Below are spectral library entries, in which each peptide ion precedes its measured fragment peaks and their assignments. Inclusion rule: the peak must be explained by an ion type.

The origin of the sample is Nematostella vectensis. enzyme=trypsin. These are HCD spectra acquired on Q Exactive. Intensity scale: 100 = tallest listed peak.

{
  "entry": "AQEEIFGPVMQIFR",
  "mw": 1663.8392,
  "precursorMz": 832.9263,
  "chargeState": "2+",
  "ms2": [[1094.581, 100, "y9"], [947.512, 91, "y8"], [200.103, 55, "b2"], [890.491, 43, "y7"], [458.188, 29, "b4"], [1207.664, 25, "y10"], [329.145, 23, "b3"], [183.076, 22, "b2-NH3"], [259.092, 20, "int EE"], [1465.752, 16, "y12"], [1336.710, 14, "y11"], [372.176, 13, "int EEI"], [120.081, 11, "F immonium"], [241.081, 10, "int EE-H2O"], [441.161, 10, "b4-NH3"], [354.166, 9, "int EEI-H2O"], [175.119, 9, "y1"], [322.187, 9, "y2"], [387.150, 8, "int QEE"], [694.369, 8, "y5"], [571.272, 7, "b5"], [258.109, 7, "int QE"], [543.277, 6, "a5"], [563.330, 6, "y4"], [435.272, 6, "y3"], [312.118, 5, "b3-NH3"], [440.176, 4, "b4-H2O"], [243.134, 4, "int EI"], [553.261, 4, "b5-H2O"], [369.141, 4, "int QEE-H2O"]]
}
Reliability: 0.99

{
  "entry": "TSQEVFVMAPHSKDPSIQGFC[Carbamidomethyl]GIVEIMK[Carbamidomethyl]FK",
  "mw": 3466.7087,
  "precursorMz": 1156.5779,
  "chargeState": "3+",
  "ms2": [[1238.138, 100, "y21^2+"], [446.188, 99, "b4"], [1485.756, 75, "y12"], [545.257, 60, "b5"], [1121.630, 57, "y9"], [951.536, 54, "y7"], [692.325, 54, "b6"], [1281.666, 54, "y10"], [1910.997, 54, "y16"], [1462.246, 53, "y25^2+"], [1339.173, 53, "y23^2+"], [610.338, 52, "y4"], [956.498, 49, "y16^2+ isotope"], [852.463, 46, "y6"], [479.298, 42, "y3"], [1273.654, 42, "y22^2+"], [791.391, 41, "b7"], [1557.734, 40, "b14"], [955.996, 36, "y16^2+"], [1613.820, 35, "y13"], [1388.705, 35, "y24^2+"], [565.272, 34, "int PHSKD"], [258.108, 33, "int QE"], [723.421, 30, "y5"], [674.315, 28, "b6-H2O"], [527.246, 28, "b5-H2O"], [357.177, 26, "int QEV"], [294.181, 24, "y2"], [1429.734, 23, "y11 isotope"], [1596.787, 23, "y13-NH3"], [993.474, 22, "b9"], [1428.737, 20, "y11"], [517.263, 20, "a5"]]
}
Reliability: 0.90

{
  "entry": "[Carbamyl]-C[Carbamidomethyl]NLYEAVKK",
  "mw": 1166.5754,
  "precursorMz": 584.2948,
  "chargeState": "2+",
  "ms2": [[204.044, 100, "b1"], [176.049, 92, "a1"], [129.102, 86, "y1-H2O"], [133.043, 84, "C(cam) immonium"], [318.086, 73, "b2"], [737.419, 68, "y6"], [136.076, 63, "Y immonium"], [86.097, 53, "L/I immonium"], [964.544, 45, "y8"], [84.081, 43, "K-NH3 immonium"], [147.113, 40, "y1"], [275.207, 39, "y2"], [431.170, 25, "b3"], [850.507, 22, "y7"], [301.060, 22, "b2-NH3"], [576.278, 21, "prec-NH3^2+ isotope"], [445.315, 21, "y4"], [574.357, 21, "y5"], [130.086, 20, "y1-NH3"], [87.056, 19, "N immonium"], [575.780, 16, "prec-NH3^2+"]]
}
Reliability: 0.90

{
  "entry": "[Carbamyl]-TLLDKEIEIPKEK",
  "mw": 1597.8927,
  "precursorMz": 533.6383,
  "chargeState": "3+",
  "ms2": [[501.303, 100, "y4"], [129.102, 61, "y1-H2O"], [240.135, 39, "b2-H2O"], [671.384, 37, "y11^2+"], [251.152, 36, "y4^2+"], [258.145, 27, "b2"], [727.925, 20, "y12^2+"], [614.841, 20, "y10^2+"], [145.061, 20, "b1"], [662.380, 19, "b11^2+"], [614.389, 18, "y5"], [856.509, 18, "y7"], [130.087, 17, "y1-NH3"], [276.158, 17, "y2"], [147.113, 16, "y1"], [486.253, 16, "b4"], [355.199, 15, "int PKE"]]
}
Reliability: 0.90